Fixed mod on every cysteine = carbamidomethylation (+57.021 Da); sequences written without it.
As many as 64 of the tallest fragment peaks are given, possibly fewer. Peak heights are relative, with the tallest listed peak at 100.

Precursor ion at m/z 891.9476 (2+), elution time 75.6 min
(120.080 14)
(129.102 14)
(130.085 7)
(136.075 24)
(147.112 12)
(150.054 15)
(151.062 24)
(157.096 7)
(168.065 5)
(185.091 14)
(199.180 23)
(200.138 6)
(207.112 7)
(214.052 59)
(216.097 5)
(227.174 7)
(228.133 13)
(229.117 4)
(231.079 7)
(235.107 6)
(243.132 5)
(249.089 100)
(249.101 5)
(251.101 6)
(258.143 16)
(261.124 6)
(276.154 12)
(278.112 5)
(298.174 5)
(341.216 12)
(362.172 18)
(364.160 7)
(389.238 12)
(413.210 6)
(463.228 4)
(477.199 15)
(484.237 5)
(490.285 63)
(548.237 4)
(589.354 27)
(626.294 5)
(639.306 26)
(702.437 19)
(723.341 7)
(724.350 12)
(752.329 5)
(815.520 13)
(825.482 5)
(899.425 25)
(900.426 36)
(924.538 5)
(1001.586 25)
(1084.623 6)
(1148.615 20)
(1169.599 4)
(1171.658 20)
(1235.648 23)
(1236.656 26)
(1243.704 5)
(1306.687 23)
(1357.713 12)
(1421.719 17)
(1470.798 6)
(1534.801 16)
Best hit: TM(ox)LDASM(ox)GEILVTLEK (0.99)
Matched intensity: 62%; Bond coverage: 13 of 15; Species: Saccharomyces cerevisiae; Observed mass: 1781.881 Da; Order not shown by the fragments: T1-M2, G8-E9
Peak assignments:
- 129.102: y1-H2O
- 130.085: y1-NH3
- 147.112: y1
- 185.091: b2-CH4SO
- 199.180: internal IL-CO
- 227.174: internal IL
- 229.117: internal LD
- 231.079: b2-H2O
- 243.132: internal EI
- 249.089: b2
- 258.143: y2-H2O
- 261.124: internal M(ox)L
- 276.154: y2
- 298.174: b3-CH4SO
- 362.172: b3
- 389.238: y3
- 477.199: b4
- 484.237: b5-CH4SO
- 490.285: y4
- 548.237: b5
- 589.354: y5
- 702.437: y6
- 815.520: y7
- 1001.586: y9
- 1084.623: y10-CH4SO
- 1148.615: y10
- 1171.658: y11-CH4SO
- 1235.648: y11
- 1236.656: y11 13C
- 1306.687: y12
- 1357.713: y13-CH4SO
- 1421.719: y13
- 1470.798: y14-CH4SO
- 1534.801: y14

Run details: Sample species: Saccharomyces cerevisiae. Experimental condition: strain: BY4742 derivative; material: purified oligosaccharyltransferase complex; genotype: OST3 complex only (ost6 deletion, OST3 overexpression, OST4-1D4 tag); extract: tryptic peptides, EndoH deglycosylated. Digestion was done with trypsin. MS2 spectra: HCD, acquired on Q Exactive.